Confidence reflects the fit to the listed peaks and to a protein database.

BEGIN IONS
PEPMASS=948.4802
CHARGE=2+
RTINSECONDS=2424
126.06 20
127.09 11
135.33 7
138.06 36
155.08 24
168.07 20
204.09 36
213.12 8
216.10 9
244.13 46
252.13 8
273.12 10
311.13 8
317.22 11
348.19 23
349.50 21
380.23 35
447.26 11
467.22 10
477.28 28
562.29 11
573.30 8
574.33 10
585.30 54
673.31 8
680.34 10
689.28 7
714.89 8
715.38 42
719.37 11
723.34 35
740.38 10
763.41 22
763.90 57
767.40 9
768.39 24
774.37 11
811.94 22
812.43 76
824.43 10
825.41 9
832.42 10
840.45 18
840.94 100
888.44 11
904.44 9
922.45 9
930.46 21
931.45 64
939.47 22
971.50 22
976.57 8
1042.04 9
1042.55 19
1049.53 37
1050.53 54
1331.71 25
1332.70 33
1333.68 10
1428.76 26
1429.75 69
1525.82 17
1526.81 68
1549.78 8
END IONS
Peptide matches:
- SQGPPPPGKPQ(+0.98)GPPPQGGSK, probability 70%
- SQGPPPPGKPQGPPPQ(+0.98)GGSK, probability 15%
The peaks do not settle the modification site.
Peak labels (best match):
int. GP-CO: 127.09
int. GP: 155.08
b2: 216.10
int. GPP: 252.13
b3: 273.12
y4: 348.19
int. PPGK: 380.23
b5: 467.22
int. PPPGK: 477.28
y6: 573.30
int. PPPPGK: 574.33
y15 2+: 715.38
y16 2+: 763.90
y8: 767.40
y17 2+: 812.43
y9: 824.43
y18-NH3 2+: 832.42
y18 2+: 840.94
p-H2O 2+: 939.47
y11: 1050.53
y14: 1332.70
y15: 1429.75
y16: 1526.81

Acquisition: The sample was sourced from Homo sapiens. Conditions of this sample: material: stimulated saliva; extract: LysC and trypsin digest; method: nano-LC C18 reversed phase, Q Exactive HF, top12 DDA HCD. Peptides were fragmented with HCD.